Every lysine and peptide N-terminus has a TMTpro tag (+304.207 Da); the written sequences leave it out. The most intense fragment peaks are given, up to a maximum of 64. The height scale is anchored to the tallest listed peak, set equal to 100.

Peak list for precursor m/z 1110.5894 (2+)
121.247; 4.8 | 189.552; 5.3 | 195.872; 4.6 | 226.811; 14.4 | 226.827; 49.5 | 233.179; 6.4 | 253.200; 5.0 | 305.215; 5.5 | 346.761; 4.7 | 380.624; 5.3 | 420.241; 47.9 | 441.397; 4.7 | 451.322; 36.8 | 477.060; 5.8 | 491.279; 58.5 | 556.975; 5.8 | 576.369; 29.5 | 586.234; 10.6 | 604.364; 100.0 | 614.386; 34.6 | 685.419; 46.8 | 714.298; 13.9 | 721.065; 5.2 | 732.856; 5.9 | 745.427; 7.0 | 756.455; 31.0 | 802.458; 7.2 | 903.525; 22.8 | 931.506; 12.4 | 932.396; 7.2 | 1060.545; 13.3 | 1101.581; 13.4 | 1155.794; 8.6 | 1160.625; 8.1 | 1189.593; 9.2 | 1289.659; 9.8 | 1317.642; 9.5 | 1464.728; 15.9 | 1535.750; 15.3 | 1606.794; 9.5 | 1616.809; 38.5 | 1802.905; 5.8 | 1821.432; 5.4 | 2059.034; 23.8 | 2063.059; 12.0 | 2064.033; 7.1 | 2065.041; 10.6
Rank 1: DALPTEEEQFAAYK (99%)
Mods: only the fixed ones; Formula: C88[13C]14H156N18[15N]4O32; Precursor error: +1.6 ppm; Explained intensity: 74%; Bonds covered: 12 of 13; Observed mass: 2219.164 Da; Order taken from the database: P4-T5
Fragment matches: 451.32 is y1; 614.39 is y2; 685.42 is y3; 756.46 is y4; 903.53 is y5; 1160.63 is y7; 1289.66 is y8; 1616.81 is y11; 420.24 is b1; 491.28 is b2; 604.36 is b3; 802.46 is b5; 931.51 is b6; 1060.55 is b7; 1189.59 is b8; 1317.64 is b9; 1464.73 is b10; 1535.75 is b11; 1606.79 is b12; 576.37 is a3; 1101.58 is precursor-H2O++; 586.23 is int PTEEE; 714.30 is int PTEEEQ; 305.22 is cleaved tag

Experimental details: The digesting enzyme was trypsin. Data were collected on Orbitrap Fusion Lumos.